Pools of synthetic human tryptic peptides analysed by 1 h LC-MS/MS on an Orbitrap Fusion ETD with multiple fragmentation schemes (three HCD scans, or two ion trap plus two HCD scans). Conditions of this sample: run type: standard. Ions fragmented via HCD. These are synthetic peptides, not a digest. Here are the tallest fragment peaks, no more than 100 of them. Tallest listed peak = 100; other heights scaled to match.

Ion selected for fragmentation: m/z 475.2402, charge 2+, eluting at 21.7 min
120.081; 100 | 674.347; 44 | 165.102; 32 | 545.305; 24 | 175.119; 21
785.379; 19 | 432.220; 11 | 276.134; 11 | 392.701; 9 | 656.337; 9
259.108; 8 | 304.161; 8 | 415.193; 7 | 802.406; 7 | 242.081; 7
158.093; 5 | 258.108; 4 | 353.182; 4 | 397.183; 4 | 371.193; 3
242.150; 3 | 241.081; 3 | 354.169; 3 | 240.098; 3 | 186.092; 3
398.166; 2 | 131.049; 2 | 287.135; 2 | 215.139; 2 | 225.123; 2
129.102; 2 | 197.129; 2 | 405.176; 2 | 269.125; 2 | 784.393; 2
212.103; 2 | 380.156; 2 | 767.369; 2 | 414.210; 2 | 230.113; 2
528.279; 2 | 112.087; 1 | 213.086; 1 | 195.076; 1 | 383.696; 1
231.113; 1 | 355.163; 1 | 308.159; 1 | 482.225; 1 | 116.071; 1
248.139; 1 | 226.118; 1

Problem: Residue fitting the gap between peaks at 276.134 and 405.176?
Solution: The spacing comes out at 129.042. That corresponds to glutamate (E), residue mass 129.043.

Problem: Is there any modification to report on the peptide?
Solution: No, nothing to report.

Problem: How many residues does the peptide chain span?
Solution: The peptide has 7 residues.

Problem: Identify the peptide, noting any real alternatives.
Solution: FQELQER
Estimated confidence: confident, 99%

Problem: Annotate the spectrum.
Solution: 175.12 [y1+ +R], 304.16 [y2+ +E], 432.22 [y3+ +Q], 545.31 [y4+ +L], 674.35 [y5+ +E], 802.41 [y6+ +Q], 276.13 [b2+ +FQ], 405.18 [b3+ +E], 158.09 [y1-NH3+], 287.14 [y2-NH3+], 414.21 [y3-H2O+], 415.19 [y3-NH3+], 528.28 [y4-NH3+], 656.34 [y5-H2O+], 784.39 [y6-H2O+], 785.38 [y6-NH3+], 392.70 [y6-H2O++], 259.11 [b2-NH3+], 248.14 [a2+], 230.11 [internal-QE-CO], 240.10 [internal-QE-H2O], 242.15 [internal-LQ], 258.11 [internal-QE], 353.18 [internal-QEL-H2O], 371.19 [internal-QEL], 112.09 [imm. R-NH3], 120.08 [imm. F]

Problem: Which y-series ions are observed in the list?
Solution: y1, y2, y3, y4, y5 and y6.